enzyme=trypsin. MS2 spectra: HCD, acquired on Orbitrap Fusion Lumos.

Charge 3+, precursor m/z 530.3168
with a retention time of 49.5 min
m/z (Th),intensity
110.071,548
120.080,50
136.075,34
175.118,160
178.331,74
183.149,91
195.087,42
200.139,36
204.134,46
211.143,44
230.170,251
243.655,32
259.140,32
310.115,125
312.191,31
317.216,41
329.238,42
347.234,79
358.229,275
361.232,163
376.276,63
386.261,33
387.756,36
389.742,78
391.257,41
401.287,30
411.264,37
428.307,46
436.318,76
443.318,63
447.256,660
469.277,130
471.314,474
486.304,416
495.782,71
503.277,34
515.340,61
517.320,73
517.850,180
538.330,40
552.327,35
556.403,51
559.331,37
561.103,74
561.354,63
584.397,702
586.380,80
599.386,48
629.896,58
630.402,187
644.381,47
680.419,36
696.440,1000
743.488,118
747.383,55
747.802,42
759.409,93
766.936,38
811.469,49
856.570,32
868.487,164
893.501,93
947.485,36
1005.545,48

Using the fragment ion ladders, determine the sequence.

The precursor m/z of 530.3168 at charge 3+ translates to a neutral mass of 1587.929 Da.

y series from the C-terminal end, starting value H2O + H+ (19.018):
y1 175.118: +156.100 = R
y? 486.304: +311.186 = a gap of unknown composition
y? 599.386: +113.082 = L/I
y? 696.440: +97.054 = P
y? 811.469: +115.029 = D
y? 868.487: +57.018 = G
y? 1005.545: +137.058 = H
Subtracting the last y ion from MH+: 583.39 = a gap of unknown composition

b-ion ladder, read starting at the N-terminus, from a single proton (1.007):
b1 358.229: +357.222 = Q with the terminal +229.16
b2 471.314: +113.085 = L/I
b3 584.397: +113.083 = L/I
b? 893.501: +309.104 = a gap of unknown composition

These singly charged ions give only part of the sequence: (+229.16)-QLLHGDPL{311.186}R. Leu and Ile weigh the same, so both are written L.

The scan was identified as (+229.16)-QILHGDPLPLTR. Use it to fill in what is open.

PLT weighs 311.185, for the gap of 311.186.
The peptide's calculated mass is 1587.930 Da.

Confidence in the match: secure, 99%
Fragment assignments:
Imm-H: 110.07
y(1): 175.12
int(PL-CO): 183.15
int(HG): 195.09
int(PL): 211.14
intact tag: 230.17
y(4)(2+): 243.66
y(2)-NH3: 259.14
int(HGD): 310.12
int(PLT): 312.19
b(1): 358.23
b(4)(2+): 361.23
b(5)(2+): 389.74
a(2): 443.32
b(6)(2+): 447.26
y(4)-NH3: 469.28
b(2): 471.31
y(4): 486.30
b(7)(2+): 495.78
y(9)(2+): 503.28
b(8)(2+): 552.33
a(3): 556.40
b(3): 584.40
y(5): 599.39
y(6): 696.44
y(7): 811.47
y(8): 868.49
b(6): 893.50
y(9): 1005.55